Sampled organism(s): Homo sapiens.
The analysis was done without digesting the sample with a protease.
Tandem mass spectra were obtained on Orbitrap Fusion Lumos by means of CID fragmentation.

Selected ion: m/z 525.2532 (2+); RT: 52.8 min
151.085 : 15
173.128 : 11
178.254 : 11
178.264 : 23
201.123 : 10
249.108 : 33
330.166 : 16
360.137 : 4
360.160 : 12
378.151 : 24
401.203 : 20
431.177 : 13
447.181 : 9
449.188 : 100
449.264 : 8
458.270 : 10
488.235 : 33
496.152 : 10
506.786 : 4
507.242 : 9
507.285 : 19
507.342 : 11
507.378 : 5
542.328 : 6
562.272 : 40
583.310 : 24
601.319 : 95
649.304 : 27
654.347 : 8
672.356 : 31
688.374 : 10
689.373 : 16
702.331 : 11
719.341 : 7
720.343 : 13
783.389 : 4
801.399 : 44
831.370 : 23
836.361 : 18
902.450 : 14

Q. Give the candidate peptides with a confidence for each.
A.
1. SLEASLAETE (prob. 99%)

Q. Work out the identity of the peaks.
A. 249.108 (y2+); 378.151 (y3+); 449.188 (y4+); 562.272 (y5+); 649.304 (y6+); 720.343 (y7+); 201.123 (b2+); 330.166 (b3+); 401.203 (b4+); 488.235 (b5+); 601.319 (b6+); 672.356 (b7+); 801.399 (b8+); 902.450 (b9+); 360.137 (y3-H2O+); 431.177 (y4-H2O+); 702.331 (y7-H2O+); 831.370 (y8-H2O+); 583.310 (b6-H2O+); 654.347 (b7-H2O+); 783.389 (b8-H2O+); 173.128 (a2+)

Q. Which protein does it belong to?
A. Keratin, type I cytoskeletal 10 (KRT10, P13645), residues 388 to 397.

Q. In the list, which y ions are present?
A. y2, y3, y4, y5, y6 and y7.